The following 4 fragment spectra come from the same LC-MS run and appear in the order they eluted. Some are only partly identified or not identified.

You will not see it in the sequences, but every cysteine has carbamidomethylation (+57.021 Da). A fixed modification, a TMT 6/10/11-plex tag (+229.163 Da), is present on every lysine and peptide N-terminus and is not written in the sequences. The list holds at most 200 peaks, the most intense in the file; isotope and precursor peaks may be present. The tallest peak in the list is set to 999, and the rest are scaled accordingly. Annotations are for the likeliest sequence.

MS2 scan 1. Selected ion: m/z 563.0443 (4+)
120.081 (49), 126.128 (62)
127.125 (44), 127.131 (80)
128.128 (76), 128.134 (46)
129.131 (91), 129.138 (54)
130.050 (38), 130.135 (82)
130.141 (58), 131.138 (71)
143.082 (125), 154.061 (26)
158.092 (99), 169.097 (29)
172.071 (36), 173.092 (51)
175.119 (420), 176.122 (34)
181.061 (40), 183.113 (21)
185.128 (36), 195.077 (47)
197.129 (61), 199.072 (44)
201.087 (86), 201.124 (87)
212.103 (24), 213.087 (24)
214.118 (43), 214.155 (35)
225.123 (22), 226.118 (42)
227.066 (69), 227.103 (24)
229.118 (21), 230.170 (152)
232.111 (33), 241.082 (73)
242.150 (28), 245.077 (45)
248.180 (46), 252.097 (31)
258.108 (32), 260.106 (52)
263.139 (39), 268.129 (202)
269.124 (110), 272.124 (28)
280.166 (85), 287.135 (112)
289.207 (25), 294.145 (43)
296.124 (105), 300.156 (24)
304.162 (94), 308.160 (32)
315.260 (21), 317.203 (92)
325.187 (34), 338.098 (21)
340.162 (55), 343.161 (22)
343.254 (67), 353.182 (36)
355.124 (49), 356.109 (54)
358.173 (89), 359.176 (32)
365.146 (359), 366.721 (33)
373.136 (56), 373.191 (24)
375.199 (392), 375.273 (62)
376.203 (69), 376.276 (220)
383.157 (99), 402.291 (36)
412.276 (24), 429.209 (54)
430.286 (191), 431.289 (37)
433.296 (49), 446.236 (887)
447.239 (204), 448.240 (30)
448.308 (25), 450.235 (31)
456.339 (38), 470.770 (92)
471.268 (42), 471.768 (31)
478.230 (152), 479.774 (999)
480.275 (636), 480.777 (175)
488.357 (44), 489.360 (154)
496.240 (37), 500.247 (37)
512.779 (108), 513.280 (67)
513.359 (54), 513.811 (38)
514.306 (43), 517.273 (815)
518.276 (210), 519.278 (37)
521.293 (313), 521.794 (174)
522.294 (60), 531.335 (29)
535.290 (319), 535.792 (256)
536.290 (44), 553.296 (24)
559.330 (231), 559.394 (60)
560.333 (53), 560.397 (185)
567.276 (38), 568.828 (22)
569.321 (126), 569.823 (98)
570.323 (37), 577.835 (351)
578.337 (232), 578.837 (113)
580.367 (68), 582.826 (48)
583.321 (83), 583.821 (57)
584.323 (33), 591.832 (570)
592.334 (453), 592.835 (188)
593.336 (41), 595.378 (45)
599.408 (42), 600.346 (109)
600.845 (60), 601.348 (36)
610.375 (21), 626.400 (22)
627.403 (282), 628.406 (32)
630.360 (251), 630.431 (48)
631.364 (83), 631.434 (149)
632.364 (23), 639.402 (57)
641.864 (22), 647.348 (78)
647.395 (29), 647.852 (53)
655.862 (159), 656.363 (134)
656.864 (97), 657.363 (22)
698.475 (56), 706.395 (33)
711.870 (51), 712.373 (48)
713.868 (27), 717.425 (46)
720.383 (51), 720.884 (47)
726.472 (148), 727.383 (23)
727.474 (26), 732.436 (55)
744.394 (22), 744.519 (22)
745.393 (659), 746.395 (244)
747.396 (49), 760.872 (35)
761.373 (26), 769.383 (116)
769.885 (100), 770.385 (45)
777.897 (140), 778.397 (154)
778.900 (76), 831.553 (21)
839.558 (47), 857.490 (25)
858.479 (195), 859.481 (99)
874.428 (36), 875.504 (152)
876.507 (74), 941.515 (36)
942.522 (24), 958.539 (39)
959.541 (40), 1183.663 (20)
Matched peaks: 446.24: y4+; 517.27: y5+; 745.39: b5+; 175.12: y1+; 375.20: y3+; 630.36: b4+; 746.40: b5+ isotope; 559.33: b3+; 518.28: y5+ isotope; 447.24: y4+ isotope; 858.48: b6+; 430.29: b2+; 230.17: intact tag; 287.14: y2-NH3+; 859.48: b6+ isotope; 158.09: y1-NH3+; 304.16: y2+; 317.20: b1+; 129.13: reporter ion; 358.17: y3-NH3+; 631.36: b4+ isotope; 130.14: reporter ion; 127.13: reporter ion; 128.13: reporter ion; 131.14: reporter ion; 376.20: y3+ isotope; 126.13: reporter ion; 130.14: reporter ion; 373.14: internal QED; 429.21: y4-NH3+; 129.14: reporter ion; 560.33: b3+ isotope; 355.12: internal QED-H2O; 747.40: b5+ 2nd isotope; 128.13: reporter ion; 127.13: reporter ion; 214.12: internal AAA; 519.28: y5+ 2nd isotope; 500.25: y5-NH3+; 431.29: b2+ isotope; 874.43: y8+; 941.52: b7-CH4SO+; 402.29: a2+; 176.12: y1+ isotope; 359.18: y3-NH3+ isotope; 448.24: y4+ 2nd isotope; 531.34: a3+; 272.12: internal AAE; 289.21: a1+; 300.16: internal ADL; 942.52: b7-CH4SO+ isotope; 412.28: b2-H2O+; 632.36: b4+ 2nd isotope; 727.38: b5-H2O+; 343.16: internal AAAE
Ranked matches:
- SLEADLM[+15.9949]QLQEDLAAAER as its M+1 isotope - probable
Mods: oxidation on M7
Taxon: Homo sapiens

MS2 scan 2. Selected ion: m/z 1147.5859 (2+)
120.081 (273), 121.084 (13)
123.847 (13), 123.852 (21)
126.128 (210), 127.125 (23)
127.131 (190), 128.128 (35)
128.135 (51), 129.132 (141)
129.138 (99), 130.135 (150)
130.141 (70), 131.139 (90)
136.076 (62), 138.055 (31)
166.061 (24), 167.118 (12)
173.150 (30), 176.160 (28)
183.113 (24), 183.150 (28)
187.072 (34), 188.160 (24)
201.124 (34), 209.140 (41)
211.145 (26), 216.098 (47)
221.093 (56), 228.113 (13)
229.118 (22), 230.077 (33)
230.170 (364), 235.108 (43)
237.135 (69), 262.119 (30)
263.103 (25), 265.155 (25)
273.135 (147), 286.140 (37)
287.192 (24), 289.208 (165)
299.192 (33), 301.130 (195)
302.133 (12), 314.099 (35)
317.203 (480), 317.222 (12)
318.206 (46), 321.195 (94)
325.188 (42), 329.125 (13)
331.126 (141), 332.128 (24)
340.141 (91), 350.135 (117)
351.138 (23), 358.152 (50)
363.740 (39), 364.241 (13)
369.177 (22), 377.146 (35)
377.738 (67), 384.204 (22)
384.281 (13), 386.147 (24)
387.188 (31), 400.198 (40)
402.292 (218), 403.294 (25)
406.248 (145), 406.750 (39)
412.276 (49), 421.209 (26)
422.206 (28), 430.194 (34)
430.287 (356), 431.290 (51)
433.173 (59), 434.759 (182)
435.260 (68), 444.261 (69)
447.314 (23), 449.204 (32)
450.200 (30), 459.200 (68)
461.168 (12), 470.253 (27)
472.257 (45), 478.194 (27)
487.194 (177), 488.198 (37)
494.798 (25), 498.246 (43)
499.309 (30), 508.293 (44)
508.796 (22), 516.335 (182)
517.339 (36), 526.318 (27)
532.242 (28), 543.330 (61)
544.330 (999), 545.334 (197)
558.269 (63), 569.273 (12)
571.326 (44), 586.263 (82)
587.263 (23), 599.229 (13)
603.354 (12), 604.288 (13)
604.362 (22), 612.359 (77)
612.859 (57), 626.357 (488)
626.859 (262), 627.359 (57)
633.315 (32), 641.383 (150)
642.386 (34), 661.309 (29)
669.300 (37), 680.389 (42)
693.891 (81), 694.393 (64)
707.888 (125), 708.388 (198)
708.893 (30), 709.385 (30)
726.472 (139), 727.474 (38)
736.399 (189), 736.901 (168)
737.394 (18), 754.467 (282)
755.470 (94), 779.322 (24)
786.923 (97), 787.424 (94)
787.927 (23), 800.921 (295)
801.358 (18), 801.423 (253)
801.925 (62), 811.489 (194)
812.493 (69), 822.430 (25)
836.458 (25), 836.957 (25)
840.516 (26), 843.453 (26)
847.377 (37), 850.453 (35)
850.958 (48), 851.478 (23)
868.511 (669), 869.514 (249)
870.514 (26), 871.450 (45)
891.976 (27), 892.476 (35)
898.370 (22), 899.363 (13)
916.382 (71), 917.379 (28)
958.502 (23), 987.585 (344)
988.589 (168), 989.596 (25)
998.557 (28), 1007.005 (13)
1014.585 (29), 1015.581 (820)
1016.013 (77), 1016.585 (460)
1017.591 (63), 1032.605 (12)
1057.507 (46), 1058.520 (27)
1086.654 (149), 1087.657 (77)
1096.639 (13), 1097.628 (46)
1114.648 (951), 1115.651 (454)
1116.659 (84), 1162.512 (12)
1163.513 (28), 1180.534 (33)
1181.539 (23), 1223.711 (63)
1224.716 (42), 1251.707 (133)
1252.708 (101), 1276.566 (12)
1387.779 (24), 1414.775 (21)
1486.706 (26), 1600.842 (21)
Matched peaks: 544.33: b3+; 1114.65: b9+; 1015.58: b8+; 868.51: b7+; 626.36: b10++; 317.20: b1+; 1016.59: b8+ isotope; 1115.65: b9+ isotope; 230.17: intact tag; 430.29: b2+; 987.59: a8+; 800.92: b13++; 754.47: b5+; 120.08: immonium F; 626.86: b10++ isotope; 801.42: b13++ isotope; 869.51: b7+ isotope; 402.29: a2+; 126.13: reporter ion; 708.39: b11++ isotope; 545.33: b3+ isotope; 301.13: internal HY; 811.49: b6+; 127.13: reporter ion; 736.40: b12++; 516.34: a3+; 487.19: internal HYGE; 736.90: b12++ isotope; 988.59: a8+ isotope; 289.21: a1+; 130.14: reporter ion; 641.38: b4+; 1086.65: a9+; 273.14: internal HY-CO; 331.13: internal TND; 129.13: reporter ion; 726.47: a5+; 1251.71: b10+; 707.89: b11++; 350.14: internal YGE; 1252.71: b10+ isotope; 129.14: reporter ion; 755.47: b5+ isotope; 131.14: reporter ion; 1116.66: b9+ 2nd isotope; 1087.66: a9+ isotope; 130.14: reporter ion; 812.49: b6+ isotope; 237.14: internal VH; 1223.71: a10+; 1017.59: b8+ 2nd isotope; 801.93: b13++ 2nd isotope; 136.08: immonium Y; 627.36: b10++ 2nd isotope; 221.09: internal YG; 128.14: reporter ion; 431.29: b2+ isotope; 358.15: internal HYG; 412.28: b2-H2O+; 850.96: b14++ isotope; 216.10: internal TN; 318.21: b1+ isotope; 1097.63: b9-NH3+; 472.26: internal PLGGF; 571.33: internal PLGGFV; 235.11: internal DF-CO; 325.19: internal INP; 1224.72: a10+ isotope; 209.14: internal VH-CO; 400.20: internal VHY; 727.47: a5+ isotope; 286.14: internal GEV; 488.20: internal HYGE isotope; 517.34: a3+ isotope; 377.15: internal NDF; 892.48: b15-H2O++ isotope; 128.13: reporter ion; 850.45: b14++; 201.12: internal VT; 430.19: internal VTND; 642.39: b4+ isotope; 187.07: internal GE; 230.08: internal ND; 1180.53: y10+; 449.20: internal YGEV; 387.19: internal GEVT; 262.12: internal GGF; 708.89: b11++ 2nd isotope; 1163.51: y10-NH3+; 998.56: b8-NH3+; 183.15: internal PL-CO; 526.32: b3-H2O+; 891.98: b15-H2O++; 478.19: internal TNDF; 840.52: a7+; 870.51: b7+ 2nd isotope; 211.15: internal PL; 263.10: internal DF; 265.16: y2+; 403.29: a2+ isotope; 989.60: a8+ 2nd isotope; 332.13: internal TND isotope; 183.11: internal VT-H2O; 851.48: b7-NH3+; 1181.54: y10+ isotope; 127.13: reporter ion; 351.14: internal YGE isotope; 229.12: internal EV; 384.20: internal FVH; 1414.78: b11+; 1600.84: b13+; 121.08: immonium F isotope; 1007.01: b17-NH3++; 1096.64: b9-H2O+; 302.13: internal HY isotope; 1162.51: y10-H2O+
Ranked matches:
- SINPLGGFVHYGEVTNDFV - secure
Mods: only the fixed ones
Taxon: Homo sapiens

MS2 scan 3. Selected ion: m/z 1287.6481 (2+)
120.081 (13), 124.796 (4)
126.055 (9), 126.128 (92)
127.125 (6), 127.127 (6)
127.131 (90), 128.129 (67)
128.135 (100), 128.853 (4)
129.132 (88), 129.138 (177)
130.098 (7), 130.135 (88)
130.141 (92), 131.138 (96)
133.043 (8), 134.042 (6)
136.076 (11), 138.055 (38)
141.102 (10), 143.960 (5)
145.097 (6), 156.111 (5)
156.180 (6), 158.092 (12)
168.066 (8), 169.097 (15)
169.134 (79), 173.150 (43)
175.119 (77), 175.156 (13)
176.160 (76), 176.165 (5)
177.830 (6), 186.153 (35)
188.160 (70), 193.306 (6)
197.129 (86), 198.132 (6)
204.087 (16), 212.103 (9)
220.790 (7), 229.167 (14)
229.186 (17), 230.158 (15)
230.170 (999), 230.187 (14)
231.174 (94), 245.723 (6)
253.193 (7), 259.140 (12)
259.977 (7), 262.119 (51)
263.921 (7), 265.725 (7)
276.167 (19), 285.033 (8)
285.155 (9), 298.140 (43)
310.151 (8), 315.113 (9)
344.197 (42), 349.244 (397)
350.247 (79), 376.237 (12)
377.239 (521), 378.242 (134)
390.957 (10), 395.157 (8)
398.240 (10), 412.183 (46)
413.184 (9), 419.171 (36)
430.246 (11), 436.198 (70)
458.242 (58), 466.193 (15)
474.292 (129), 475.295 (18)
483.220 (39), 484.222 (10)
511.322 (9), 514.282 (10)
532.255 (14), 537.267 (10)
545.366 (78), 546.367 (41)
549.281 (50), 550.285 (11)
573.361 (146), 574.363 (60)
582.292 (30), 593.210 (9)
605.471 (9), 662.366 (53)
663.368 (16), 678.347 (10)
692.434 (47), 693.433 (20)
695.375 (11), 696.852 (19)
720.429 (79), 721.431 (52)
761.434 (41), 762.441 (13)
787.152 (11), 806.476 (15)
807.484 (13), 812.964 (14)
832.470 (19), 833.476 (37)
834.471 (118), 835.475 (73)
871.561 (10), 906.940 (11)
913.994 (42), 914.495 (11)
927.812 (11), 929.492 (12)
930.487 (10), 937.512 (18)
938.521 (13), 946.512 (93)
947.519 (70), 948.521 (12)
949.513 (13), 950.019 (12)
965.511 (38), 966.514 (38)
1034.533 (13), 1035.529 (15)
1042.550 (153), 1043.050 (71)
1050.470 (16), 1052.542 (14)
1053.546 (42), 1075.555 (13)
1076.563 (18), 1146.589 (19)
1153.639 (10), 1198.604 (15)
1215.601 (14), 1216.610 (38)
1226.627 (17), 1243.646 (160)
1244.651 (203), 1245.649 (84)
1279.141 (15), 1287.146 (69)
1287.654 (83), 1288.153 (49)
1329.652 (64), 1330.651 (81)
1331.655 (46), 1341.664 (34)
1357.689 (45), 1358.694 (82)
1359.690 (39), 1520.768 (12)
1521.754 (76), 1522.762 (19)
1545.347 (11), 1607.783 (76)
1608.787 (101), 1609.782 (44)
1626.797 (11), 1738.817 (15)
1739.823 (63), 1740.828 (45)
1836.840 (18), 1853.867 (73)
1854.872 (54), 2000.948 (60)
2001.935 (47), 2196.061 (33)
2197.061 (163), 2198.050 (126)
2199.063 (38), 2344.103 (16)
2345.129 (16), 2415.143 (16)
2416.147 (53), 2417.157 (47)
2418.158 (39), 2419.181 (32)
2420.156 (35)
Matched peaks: 230.17: intact tag; 377.24: b1+; 349.24: a1+; 1244.65: y11+ isotope; 129.14: reporter ion; 2197.06: y19+ isotope; 1243.65: y11+; 573.36: b3+; 378.24: b1+ isotope; 474.29: b2+; 2198.05: y19+ 2nd isotope; 834.47: b5+; 1608.79: y14+ isotope; 128.14: reporter ion; 131.14: reporter ion; 231.17: intact tag isotope; 946.51: y8+; 130.14: reporter ion; 126.13: reporter ion; 127.13: reporter ion; 129.13: reporter ion; 130.14: reporter ion; 197.13: internal PV; 1245.65: y11+ 2nd isotope; 1358.69: y12+ isotope; 1330.65: b9+ isotope; 720.43: b4+; 169.13: internal PV-CO; 350.25: a1+ isotope; 545.37: a3+; 175.12: y1+; 1607.78: y14+; 835.48: b5+ isotope; 436.20: y3+; 947.52: y8+ isotope; 128.13: reporter ion; 1329.65: b9+; 1739.82: y15+ isotope; 574.36: b3+ isotope; 458.24: internal PVFN; 662.37: y5+; 721.43: b4+ isotope; 262.12: internal FN; 549.28: y4+; 692.43: a4+; 412.18: internal NPAE; 1331.66: b9+ 2nd isotope; 1357.69: y12+; 1740.83: y15+ 2nd isotope; 1609.78: y14+ 2nd isotope; 298.14: internal PAE; 1053.55: b7+ isotope; 344.20: internal PVF; 546.37: a3+ isotope; 761.43: y6+; 483.22: internal PAENA; 1359.69: y12+ 2nd isotope; 966.51: b6+ isotope; 1216.61: b8+ isotope; 2199.06: y19+ 3rd isotope; 965.51: b6+; 833.48: y7+ isotope; 419.17: y3-NH3+; 2196.06: y19+; 582.29: internal PAENAV; 693.43: a4+ isotope; 832.47: y7+; 276.17: y2+; 1146.59: y10+; 475.30: b2+ isotope; 937.51: a6+; 1076.56: y9+ isotope; 1226.63: y11-NH3+; 663.37: y5+ isotope; 806.48: a5+; 1738.82: y15+; 169.10: internal PA; 1035.53: b7-H2O+ isotope; 532.26: y4-NH3+; 1052.54: b7+; 1215.60: b8+; 807.48: a5+ isotope; 762.44: y6+ isotope; 1034.53: b7-H2O+; 120.08: immonium F; 938.52: a6+ isotope; 1075.56: y9+; 948.52: y8+ 2nd isotope; 259.14: y2-NH3+; 929.49: y8-NH3+; 158.09: y1-NH3+; 136.08: immonium Y; 550.29: y4+ isotope; 930.49: y8-NH3+ isotope; 484.22: internal PAENA isotope; 398.24: internal NAVL; 141.10: internal PA-CO; 285.16: internal NAV; 212.10: internal NP; 413.18: internal NPAE isotope; 133.04: immonium C(cam); 127.13: reporter ion; 198.13: internal PV isotope; 127.13: reporter ion
Ranked matches:
- FPVFNMSYNPAENAVLLCTR as its M+2 isotope - favoured
- FPVFNMSYN[+0.9840]PAENAVLLCTR as its M+1 isotope - outside chance
A deamidated peptide is hard to tell from a heavier isotope of the unmodified one.
Taxon: Homo sapiens

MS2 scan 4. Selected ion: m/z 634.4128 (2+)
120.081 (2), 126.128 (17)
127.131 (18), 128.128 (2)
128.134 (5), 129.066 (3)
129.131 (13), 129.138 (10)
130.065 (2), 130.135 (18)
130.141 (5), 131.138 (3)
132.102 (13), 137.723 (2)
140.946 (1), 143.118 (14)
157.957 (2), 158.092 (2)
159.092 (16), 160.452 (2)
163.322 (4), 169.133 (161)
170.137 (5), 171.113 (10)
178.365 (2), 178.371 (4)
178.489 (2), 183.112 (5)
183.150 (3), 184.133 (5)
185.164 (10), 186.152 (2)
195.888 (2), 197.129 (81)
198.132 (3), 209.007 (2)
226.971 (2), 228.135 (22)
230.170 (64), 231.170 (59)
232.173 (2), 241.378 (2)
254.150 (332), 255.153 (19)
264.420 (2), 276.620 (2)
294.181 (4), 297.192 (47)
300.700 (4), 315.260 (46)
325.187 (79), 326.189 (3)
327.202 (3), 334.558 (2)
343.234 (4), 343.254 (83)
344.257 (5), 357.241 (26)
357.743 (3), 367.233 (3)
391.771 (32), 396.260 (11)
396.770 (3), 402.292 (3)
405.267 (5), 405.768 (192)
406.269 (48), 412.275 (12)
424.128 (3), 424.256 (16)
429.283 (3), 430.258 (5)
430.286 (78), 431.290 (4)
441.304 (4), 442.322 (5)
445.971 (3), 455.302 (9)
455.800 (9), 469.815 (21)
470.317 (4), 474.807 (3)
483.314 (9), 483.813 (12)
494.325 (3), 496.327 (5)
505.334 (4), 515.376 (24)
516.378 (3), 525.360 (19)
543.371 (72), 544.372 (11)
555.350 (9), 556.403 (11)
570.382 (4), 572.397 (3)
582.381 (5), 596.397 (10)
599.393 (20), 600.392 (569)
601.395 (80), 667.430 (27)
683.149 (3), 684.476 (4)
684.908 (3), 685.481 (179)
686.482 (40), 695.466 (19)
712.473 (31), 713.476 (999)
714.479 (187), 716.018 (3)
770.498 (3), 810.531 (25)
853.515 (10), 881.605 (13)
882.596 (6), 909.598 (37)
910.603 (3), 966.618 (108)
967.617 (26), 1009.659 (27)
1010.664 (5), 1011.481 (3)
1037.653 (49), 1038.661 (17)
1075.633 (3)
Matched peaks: 713.48: b5+; 600.39: b4+; 254.15: internal PVG; 714.48: b5+ isotope; 685.48: a5+; 169.13: internal PV-CO; 966.62: b8+; 343.25: b1+; 197.13: internal PV; 601.40: b4+ isotope; 325.19: internal PVGA; 430.29: b2+; 543.37: b3+; 230.17: intact tag; 231.17: y2+; 1037.65: b9+; 315.26: a1+; 686.48: a5+ isotope; 909.60: b7+; 1009.66: a9+; 967.62: b8+ isotope; 810.53: b6+; 515.38: a3+; 228.14: internal VGA; 695.47: b5-H2O+; 525.36: b3-H2O+; 255.15: internal PVG isotope; 130.14: reporter ion; 127.13: reporter ion; 126.13: reporter ion; 1038.66: b9+ isotope; 424.26: internal PVGAV; 143.12: internal LG-CO; 129.13: reporter ion; 132.10: y1+; 881.61: a7+; 412.28: b2-H2O+; 544.37: b3+ isotope; 171.11: internal LG; 129.14: reporter ion; 555.35: y6+; 130.14: reporter ion; 128.13: reporter ion; 344.26: b1+ isotope; 1010.66: a9+ isotope; 582.38: b4-H2O+; 170.14: internal PV-CO isotope; 431.29: b2+ isotope; 129.07: internal GA; 910.60: b7+ isotope; 572.40: a4+; 198.13: internal PV isotope; 402.29: a2+; 131.14: reporter ion; 326.19: internal PVGA isotope; 516.38: a3+ isotope; 367.23: internal GLPV; 327.20: internal VGAV; 128.13: reporter ion; 232.17: y2+ isotope
Ranked matches:
- ISLGLPVGAVI - secure
Mods: only the fixed ones
Taxon: Homo sapiens

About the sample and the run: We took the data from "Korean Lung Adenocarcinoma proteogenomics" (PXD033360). The biological source of the sample is Homo sapiens. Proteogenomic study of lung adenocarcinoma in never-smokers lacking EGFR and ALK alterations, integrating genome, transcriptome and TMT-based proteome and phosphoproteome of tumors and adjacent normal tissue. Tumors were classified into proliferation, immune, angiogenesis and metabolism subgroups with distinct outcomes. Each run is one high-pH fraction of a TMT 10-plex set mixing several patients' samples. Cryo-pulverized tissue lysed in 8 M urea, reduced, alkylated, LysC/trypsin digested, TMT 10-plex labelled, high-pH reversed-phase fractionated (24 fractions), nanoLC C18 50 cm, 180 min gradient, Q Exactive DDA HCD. Sample conditions: material: lung tissue; clinical group: never-smoker lung adenocarcinoma without EGFR or ALK alteration; extract: tryptic peptides, high-pH reversed-phase fraction, global proteome; fraction: 2. Protein cleavage by trypsin. The instrument was Q Exactive, and the fragmentation method was HCD.